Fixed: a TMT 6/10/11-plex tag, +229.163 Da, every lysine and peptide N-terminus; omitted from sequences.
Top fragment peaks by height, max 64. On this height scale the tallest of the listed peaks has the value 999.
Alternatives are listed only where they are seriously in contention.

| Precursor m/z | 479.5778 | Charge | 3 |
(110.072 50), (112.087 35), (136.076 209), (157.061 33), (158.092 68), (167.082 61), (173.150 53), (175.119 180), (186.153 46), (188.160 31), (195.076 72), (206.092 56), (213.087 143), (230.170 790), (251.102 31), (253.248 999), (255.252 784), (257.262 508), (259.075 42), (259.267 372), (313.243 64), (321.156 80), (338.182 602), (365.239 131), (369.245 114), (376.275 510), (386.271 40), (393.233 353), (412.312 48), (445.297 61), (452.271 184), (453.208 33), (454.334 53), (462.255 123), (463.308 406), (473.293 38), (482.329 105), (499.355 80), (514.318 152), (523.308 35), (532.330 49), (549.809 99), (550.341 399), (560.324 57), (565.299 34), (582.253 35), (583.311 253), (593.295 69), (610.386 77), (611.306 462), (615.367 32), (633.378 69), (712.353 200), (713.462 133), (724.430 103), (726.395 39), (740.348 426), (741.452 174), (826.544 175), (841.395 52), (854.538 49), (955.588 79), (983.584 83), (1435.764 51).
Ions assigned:
m/z 376.275: y1 +K
m/z 463.308: y2 +S
m/z 550.341: y3 +S
m/z 393.233: b1 +Y
m/z 611.306: b3 +SM
m/z 740.348: b4 +E
m/z 445.297: y2-H2O
m/z 532.330: y3-H2O
m/z 633.378: y4-CH4SO
m/z 462.255: b2-H2O
m/z 593.295: b3-H2O
m/z 365.239: a1
m/z 452.271: a2
m/z 583.311: a3
m/z 712.353: a4
m/z 136.076: imm. Y
m/z 230.170: whole tag
Ranking:
1) YSMEM[Oxidation]SSK: 99%
PTMs: oxidation on M5; Formula: C55[13C]8H103N11[15N]2O20S2; Calculated mass: 1435.7093 Da; Precursor error: +1.6 ppm; Intensity explained: 43%; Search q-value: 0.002; Residues the ladder does not order: S2-M3

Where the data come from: The biological source of the sample is Lathyrus oleraceus subsp. oleraceus. Sample details: material: seed protein isolate. Digestion protease: trypsin. Measurements were performed with Q Exactive as the instrument.